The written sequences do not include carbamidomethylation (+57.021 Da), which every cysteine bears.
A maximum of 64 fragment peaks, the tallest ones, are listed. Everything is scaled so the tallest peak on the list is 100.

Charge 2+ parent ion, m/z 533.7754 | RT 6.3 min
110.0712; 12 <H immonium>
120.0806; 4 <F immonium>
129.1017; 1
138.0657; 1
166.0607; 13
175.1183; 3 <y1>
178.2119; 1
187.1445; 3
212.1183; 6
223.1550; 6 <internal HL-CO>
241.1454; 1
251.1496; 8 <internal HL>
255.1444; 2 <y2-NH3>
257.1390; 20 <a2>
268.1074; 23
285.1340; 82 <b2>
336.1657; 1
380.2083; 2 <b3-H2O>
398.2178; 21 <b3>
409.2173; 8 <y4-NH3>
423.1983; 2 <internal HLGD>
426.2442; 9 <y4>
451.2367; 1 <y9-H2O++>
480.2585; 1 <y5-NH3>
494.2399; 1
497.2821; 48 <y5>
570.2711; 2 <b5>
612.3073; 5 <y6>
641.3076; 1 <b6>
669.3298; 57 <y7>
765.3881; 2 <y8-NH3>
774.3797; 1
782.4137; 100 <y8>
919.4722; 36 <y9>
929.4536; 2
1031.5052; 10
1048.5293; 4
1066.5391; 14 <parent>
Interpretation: FHLGDAPGPR (99%)
Elemental formula: C48H71N15O13
Calculated mass: 1065.5356 Da
Explained intensity: 86%
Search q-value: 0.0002

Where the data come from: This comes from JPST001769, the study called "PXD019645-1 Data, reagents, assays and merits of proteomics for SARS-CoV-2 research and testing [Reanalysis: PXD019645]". The data also served to build spectral libraries for DIA and PRM assays of SARS-CoV-2 proteins. Digestion of the proteins employed trypsin. The instrument was Orbitrap Fusion Lumos.